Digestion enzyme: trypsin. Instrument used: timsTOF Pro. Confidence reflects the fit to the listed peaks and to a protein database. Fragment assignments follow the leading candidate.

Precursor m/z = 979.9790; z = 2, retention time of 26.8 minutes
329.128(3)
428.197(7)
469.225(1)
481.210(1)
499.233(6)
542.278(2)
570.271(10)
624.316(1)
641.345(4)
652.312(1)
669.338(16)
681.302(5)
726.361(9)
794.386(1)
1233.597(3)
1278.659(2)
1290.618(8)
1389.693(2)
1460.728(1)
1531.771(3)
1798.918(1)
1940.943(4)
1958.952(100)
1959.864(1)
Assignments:
ion	m/z
y_3 +YMR	469.225
y_5 +PD	681.302
y_6 +L	794.386
y_10	1233.597
y_11 +G	1290.618
y_12 +V	1389.693
y_13 +A	1460.728
y_14 +A	1531.771
y_17 +PAV	1798.918
b_3 +C[Carbamidomethyl]PA	329.128
b_4 +V	428.197
b_5 +A	499.233
b_6 +A	570.271
b_7 +V	669.338
b_8 +G	726.361
b_13	1278.659
a_6	542.278
a_7	641.345
precursor	1958.952
Likeliest peptide: C[Carbamidomethyl]PAVAAVGPVENLPDYMR (confidence 99%)
Mods: carbamidomethylation on C1; Molecular formula: C85H135N23O26S2; Bond coverage: 10 of 17; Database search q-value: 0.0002